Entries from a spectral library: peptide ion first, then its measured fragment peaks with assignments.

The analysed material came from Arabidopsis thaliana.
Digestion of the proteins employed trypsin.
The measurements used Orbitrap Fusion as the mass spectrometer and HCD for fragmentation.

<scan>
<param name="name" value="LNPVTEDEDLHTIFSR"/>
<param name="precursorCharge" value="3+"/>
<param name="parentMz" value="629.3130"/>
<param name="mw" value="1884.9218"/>
<mz_array>104.380 106.279 106.681 110.071 127.335 169.119 169.133 181.635 183.112 183.935 197.128 200.139 203.103 211.108 228.134 230.280 231.099 251.150 252.580 380.711 409.220 428.241 437.253 522.306 547.937 553.606 559.288 590.190 616.799 623.351 672.319 681.318 722.841 731.846 760.411 772.370 781.380 786.314 820.907 829.909 873.490 988.521 1117.568 1137.539 1232.580 1233.600 1361.634 1462.678 1842.071</mz_array>
<intensity_array>3 3 3 13 4 5 64 12 24 4 22 6 7 19 28 5 7 7 5 10 19 6 15 17 15 27 8 8 16 48 8 17 26 100 40 12 22 8 14 48 14 13 12 6 27 8 7 17 7</intensity_array>
<assignment>"" "" "" "immonium H" "" "" "internal PV-CO" "" "" "" "internal PV" "a2" "internal TE-CO" "b2-NH3" "b2" "" "internal TE" "internal LH" "" "y6^2+" "y3" "y7-H2O^2+" "y7^2+" "y4" "" "y14^3+" "y9^2+" "" "y10^2+" "y5" "y11-H2O^2+" "y11^2+" "y12-H2O^2+" "y12^2+" "y6" "y13-H2O^2+" "y13^2+" "" "y14-H2O^2+" "y14^2+" "y7" "y8" "y9" "" "y10" "" "y11" "y12" ""</assignment>
</scan>
Assignment confidence: 99%

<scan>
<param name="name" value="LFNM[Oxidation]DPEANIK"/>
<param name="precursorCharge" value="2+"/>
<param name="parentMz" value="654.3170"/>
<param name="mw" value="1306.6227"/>
<mz_array>120.080 129.102 130.086 147.112 170.092 181.061 181.618 198.087 227.102 233.164 237.050 245.059 245.092 260.197 261.159 262.085 262.118 263.070 279.061 298.139 313.113 336.189 343.060 357.213 360.086 374.240 375.202 377.113 412.182 435.220 443.152 445.277 467.219 472.207 475.216 483.730 497.275 508.242 524.168 524.243 525.266 527.208 557.264 574.319 597.776 613.805 622.318 636.322 637.264 640.291 645.309 671.370 786.397 869.434 901.365 933.429 943.406 966.450 983.475 1030.452 1047.472 1058.443 1194.546 1205.517</mz_array>
<intensity_array>39 5 4 10 3 6 3 3 3 55 3 3 3 8 20 13 9 3 3 4 3 3 5 3 3 11 10 15 11 3 3 17 3 3 5 5 4 3 2 9 9 4 5 5 6 3 3 3 4 4 4 100 36 9 3 16 3 4 15 6 28 3 4 3</intensity_array>
<assignment>"immonium F" "y1-H2O" "y1-NH3" "y1" "" "" "" "" "internal PE" "a2" "" "" "" "y2" "b2" "internal NM[Oxidation]" "internal FN" "internal M[Oxidation]D" "" "internal PEA" "" "y6^2+" "" "y3-NH3" "" "y3" "b3" "internal NM[Oxidation]D" "internal PEAN" "y8-CH4SO^2+" "" "y4" "y8^2+" "" "" "" "" "" "" "y9^2+" "internal PEANI" "" "" "y5" "y10^2+" "" "prec-CH4SO^2+" "" "b5" "" "prec-H2O^2+" "y6" "y7" "y8-CH4SO" "" "y8" "" "" "y9-CH4SO" "y9-NH3" "y9" "" "y10" ""</assignment>
</scan>
Assignment confidence: 99%

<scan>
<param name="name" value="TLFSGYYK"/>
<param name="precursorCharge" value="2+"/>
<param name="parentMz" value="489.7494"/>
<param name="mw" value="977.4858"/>
<mz_array>84.044 84.081 84.926 86.096 101.071 120.081 129.102 130.086 136.076 142.123 143.118 147.113 169.133 173.128 175.119 187.144 193.097 201.123 207.113 215.139 233.165 235.108 274.119 292.129 292.166 299.139 308.124 310.176 409.188 410.172 427.197 437.182 443.193 455.192 471.187 473.239 530.261 573.235 590.261 617.292 618.261 620.350 677.372 746.350 764.360 778.420 877.444</mz_array>
<intensity_array>2 2 1 10 8 12 4 2 10 3 4 5 1 7 1 100 1 2 2 15 2 3 5 4 2 1 6 18 1 1 10 1 1 4 2 3 8 1 4 17 2 1 3 2 44 5 2</intensity_array>
<assignment>"" "immonium K-NH3" "" "immonium L/I" "" "immonium F" "y1-H2O" "y1-NH3" "immonium Y" "" "" "y1" "" "" "" "a2" "" "" "internal FS-CO" "b2" "" "internal FS" "internal FSG-H2O" "internal FSG" "y2-H2O" "" "internal SGY" "y2" "" "" "" "" "" "internal FSGY" "internal SGYY" "y3" "y4" "" "" "y5" "" "" "" "y6-H2O" "y6" "" "y7"</assignment>
</scan>
Assignment confidence: 99%

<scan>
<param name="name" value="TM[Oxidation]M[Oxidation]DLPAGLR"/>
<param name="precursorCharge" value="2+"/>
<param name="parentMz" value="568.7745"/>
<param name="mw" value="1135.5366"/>
<mz_array>84.045 84.082 86.091 86.097 110.072 124.040 129.103 136.077 138.595 150.057 151.065 157.099 167.083 168.068 175.122 181.624 185.095 214.057 231.083 249.094 274.769 345.226 373.813 376.156 410.115 447.158 448.155 483.270 486.758 496.289 505.285 511.161 513.323 515.268 518.762 528.280 536.795 537.287 560.275 626.409 627.412 741.437 742.440 824.480 825.480 888.475 889.478</mz_array>
<intensity_array>6 6 4 13 11 5 9 10 5 14 16 22 11 5 19 15 16 42 7 46 5 7 5 6 6 7 7 15 8 11 20 13 100 11 24 16 5 29 6 30 51 22 43 24 63 18 64</intensity_array>
<assignment>"" "" "" "immonium L/I" "" "" "" "" "" "" "" "" "" "" "y1" "" "b2-CH4SO" "" "b2-H2O" "b2" "" "y3" "" "" "internal M[Oxidation]M[Oxidation]D" "b4-CH4SO" "" "" "" "" "" "b4" "y5" "" "" "" "" "" "prec-NH3^2+" "y6" "" "y7" "" "y8-CH4SO" "" "y8" ""</assignment>
</scan>
Assignment confidence: 99%

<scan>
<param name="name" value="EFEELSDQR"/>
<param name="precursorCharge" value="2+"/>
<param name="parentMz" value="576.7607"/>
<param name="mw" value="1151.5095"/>
<mz_array>84.044 84.081 86.096 102.055 120.080 129.102 130.086 136.075 147.113 175.119 181.628 201.124 229.117 231.112 241.081 244.092 244.165 249.123 249.159 258.145 259.092 259.107 276.156 277.118 277.153 303.139 303.177 346.035 355.197 373.205 374.032 388.150 390.166 391.128 391.188 392.178 406.162 418.204 438.272 475.765 504.211 505.235 517.191 536.778 561.291 618.318 633.336 707.334 729.354 744.350 747.360 761.389 779.356 806.403 812.410 840.379 858.395 875.476 876.406 877.458 924.468 953.456 975.471 1039.471</mz_array>
<intensity_array>9 5 35 22 21 14 6 68 12 15 12 6 5 64 17 7 39 58 54 5 13 20 5 15 6 6 91 11 10 5 6 20 5 10 5 5 5 14 5 5 8 69 11 5 5 63 5 5 10 5 50 14 6 5 31 5 12 7 100 5 6 5 9 17</intensity_array>
<assignment>"immonium E-H2O" "" "immonium L/I" "a1" "immonium F" "" "" "" "" "y1" "" "internal LS" "" "" "internal EE-H2O" "internal DQ" "" "a2" "" "" "internal EE" "b2-H2O" "" "b2" "" "" "y2" "" "" "" "" "b3-H2O" "" "" "" "" "b3" "y3" "" "" "" "y4" "b4-H2O" "" "" "y5" "" "" "y6-H2O" "" "y6" "" "" "" "" "" "y7-H2O" "" "y7" "" "" "" "" ""</assignment>
</scan>
Assignment confidence: 99%

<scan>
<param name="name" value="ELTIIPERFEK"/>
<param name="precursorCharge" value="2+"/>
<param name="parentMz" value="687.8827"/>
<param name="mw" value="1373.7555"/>
<mz_array>99.934 101.508 120.080 129.102 147.073 157.596 173.128 175.119 181.618 181.637 182.405 187.144 215.139 242.151 243.133 308.160 326.171 344.181 393.250 411.262 439.253 457.270 482.475 566.817 579.324 677.325 702.431 787.410 805.421 918.506 921.454 1031.590 1132.647</mz_array>
<intensity_array>2 3 3 3 3 3 4 4 5 9 3 6 30 4 12 6 23 14 6 6 19 7 4 4 4 9 4 5 100 32 9 17 18</intensity_array>
<assignment>"" "" "immonium F" "y1-H2O" "" "" "" "" "" "" "" "" "a2" "" "b2" "" "b3-H2O" "b3" "" "" "b4-H2O" "b4" "" "y9^2+" "y4" "" "" "y6-H2O" "y6" "y7" "" "y8" "y9"</assignment>
</scan>
Assignment confidence: 99%